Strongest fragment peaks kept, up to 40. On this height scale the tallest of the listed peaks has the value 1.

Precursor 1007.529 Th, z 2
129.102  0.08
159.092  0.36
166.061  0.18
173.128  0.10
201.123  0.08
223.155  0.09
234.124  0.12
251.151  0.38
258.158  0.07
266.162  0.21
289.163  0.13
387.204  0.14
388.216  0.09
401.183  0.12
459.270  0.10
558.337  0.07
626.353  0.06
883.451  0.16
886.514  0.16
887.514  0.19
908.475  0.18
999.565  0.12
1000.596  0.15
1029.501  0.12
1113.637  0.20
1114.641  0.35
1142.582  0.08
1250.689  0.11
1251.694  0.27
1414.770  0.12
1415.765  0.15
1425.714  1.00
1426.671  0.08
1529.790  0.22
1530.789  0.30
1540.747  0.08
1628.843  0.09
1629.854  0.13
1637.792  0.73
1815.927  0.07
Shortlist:
1. TVWVDYHNITQVVAVGGR, probability 90%
Formula: C91H140N26O26
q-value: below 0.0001
Source protein: Pyruvate kinase PKLR (Pklr, P53657)
Residues: 199-216
Taxon: Mus musculus
Neutral mass: 2013.043 Da
Explained peaks: 159.092 = Imm-W; 173.128 = a2; 201.123 = b2; 289.163 = y3; 387.204 = b3; 401.183 = internal WVD; 459.270 = y5; 558.337 = y6; 883.451 = b16-NH3^2+; 886.514 = y9; 1113.637 = y11; 1250.689 = y12

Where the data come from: This sample is of Mus musculus origin. Experimental condition: material: liver; extract: carbamyl-lysine peptide immunoenrichment. Cleaved with trypsin. Mass spectrometer: Orbitrap Fusion Lumos. Fragmentation method: HCD.